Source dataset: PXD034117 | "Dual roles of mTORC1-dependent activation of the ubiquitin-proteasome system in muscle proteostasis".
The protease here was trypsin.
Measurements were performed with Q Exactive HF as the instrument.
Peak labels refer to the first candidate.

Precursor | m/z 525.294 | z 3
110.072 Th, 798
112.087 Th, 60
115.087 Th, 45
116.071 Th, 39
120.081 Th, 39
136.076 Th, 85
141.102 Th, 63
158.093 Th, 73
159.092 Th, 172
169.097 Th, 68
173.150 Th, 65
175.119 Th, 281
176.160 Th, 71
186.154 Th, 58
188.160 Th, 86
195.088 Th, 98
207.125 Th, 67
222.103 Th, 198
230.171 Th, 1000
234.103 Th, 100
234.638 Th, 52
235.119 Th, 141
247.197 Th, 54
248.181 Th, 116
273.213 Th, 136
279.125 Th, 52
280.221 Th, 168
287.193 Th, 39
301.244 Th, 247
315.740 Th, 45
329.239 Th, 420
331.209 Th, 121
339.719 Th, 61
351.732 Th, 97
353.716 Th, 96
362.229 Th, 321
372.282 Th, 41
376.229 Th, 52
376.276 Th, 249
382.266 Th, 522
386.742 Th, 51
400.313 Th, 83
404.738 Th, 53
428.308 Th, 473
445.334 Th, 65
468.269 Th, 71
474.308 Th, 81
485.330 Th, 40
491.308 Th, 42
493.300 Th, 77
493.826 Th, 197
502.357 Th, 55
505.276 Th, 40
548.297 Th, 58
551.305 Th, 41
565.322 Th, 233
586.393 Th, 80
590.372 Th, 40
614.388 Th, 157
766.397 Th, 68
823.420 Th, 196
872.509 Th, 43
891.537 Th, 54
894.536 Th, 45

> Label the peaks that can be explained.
{"y1 +R": 175.119, "y3 +GV": 331.209, "y4 +H": 468.269, "y4 2+": 234.638, "y5 +P": 565.322, "y7 +SN": 766.397, "y8 +G": 823.420, "b1 +(tmt)-V": 329.239, "b2 +V": 428.308, "b3 +W": 614.388, "b4 2+ +H": 376.229, "b5 2+ +G": 404.738, "b7 2+ +SN": 505.276, "y1-NH3": 158.093, "y5-NH3": 548.297, "a1": 301.244, "a2": 400.313, "a3": 586.393, "int(HG)": 195.088, "int(PH-CO)": 207.125, "int(PH)": 235.119, "Imm-H": 110.072, "Imm-R-NH3": 112.087, "Imm-W": 159.092, "whole tag": 230.171}

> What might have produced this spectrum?
(tmt)-VVWHGSNPHGVR (almost certain)